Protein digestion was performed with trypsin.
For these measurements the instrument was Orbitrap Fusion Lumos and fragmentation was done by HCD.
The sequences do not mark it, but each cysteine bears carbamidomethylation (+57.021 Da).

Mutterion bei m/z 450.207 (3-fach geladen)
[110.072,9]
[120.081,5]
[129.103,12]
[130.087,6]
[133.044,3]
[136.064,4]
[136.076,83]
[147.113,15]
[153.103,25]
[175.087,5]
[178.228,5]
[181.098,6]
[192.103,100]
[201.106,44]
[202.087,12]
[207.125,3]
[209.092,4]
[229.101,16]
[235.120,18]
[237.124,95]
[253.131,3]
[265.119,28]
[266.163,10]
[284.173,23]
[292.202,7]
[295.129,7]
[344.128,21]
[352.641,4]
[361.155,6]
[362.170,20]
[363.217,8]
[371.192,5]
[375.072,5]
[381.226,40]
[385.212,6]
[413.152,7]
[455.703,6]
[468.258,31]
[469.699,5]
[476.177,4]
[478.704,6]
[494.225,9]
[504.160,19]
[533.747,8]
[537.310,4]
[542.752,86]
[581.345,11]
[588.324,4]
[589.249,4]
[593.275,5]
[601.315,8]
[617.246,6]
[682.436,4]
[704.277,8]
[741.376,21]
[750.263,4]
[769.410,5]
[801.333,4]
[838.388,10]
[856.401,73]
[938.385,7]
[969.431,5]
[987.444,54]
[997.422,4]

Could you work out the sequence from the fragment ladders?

Precursor (3+) at m/z 450.207: neutral mass 1347.599 Da.

In the y series, reading runs from the C-terminus and begins at water plus a proton (19.018):
y1 147.113: +128.095 = K
y2 284.173: +137.060 = H
y3 381.226: +97.053 = P
y4 468.258: +87.032 = S
y5 581.345: +113.087 = L/I
y6 741.376: +160.031 = C(+57.02)
y7 856.401: +115.025 = D
y8 987.444: +131.043 = M
From the final y ion to the whole peptide (MH+): 361.16 = a stretch that the mass alone does not identify

b series (read from the N-terminus; start 1.007, a proton):
b2 265.119: +264.112 = a gap, perhaps T + Y
b3 362.170: +97.051 = P

What the steps support is [264.112 Da]PMDCLSPHK; they leave the rest open. L stands for leucine or isoleucine, which have the same mass.

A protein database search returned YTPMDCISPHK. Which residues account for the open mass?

264.112 Da is YT, whose residues add up to 264.111.
Peptide mass: 1347.595 Da (calculated).

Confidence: firm, 99%
Fragment ions: 110.07 is imm(H), 129.10 is y1-H2O, 130.09 is y1-NH3, 133.04 is imm(C(cam)), 136.08 is imm(Y), 147.11 is y1, 201.11 is int(PM-CO), 207.13 is int(PH-CO), 229.10 is int(PM), 235.12 is int(PH), 237.12 is a2, 265.12 is b2, 266.16 is y2-H2O, 284.17 is y2, 344.13 is int(PMD), 361.16 is int(CIS), 362.17 is b3, 363.22 is y3-H2O, 371.19 is y6²⁺, 381.23 is y3, 468.26 is y4, 494.23 is y8²⁺, 504.16 is int(PMDC), 533.75 is y9-H2O²⁺, 542.75 is y9²⁺, 581.35 is y5, 593.28 is y10²⁺, 617.25 is int(PMDCI), 704.28 is int(PMDCIS), 741.38 is y6, 750.26 is b6-H2O, 838.39 is y7-H2O, 856.40 is y7, 969.43 is y8-H2O, 987.44 is y8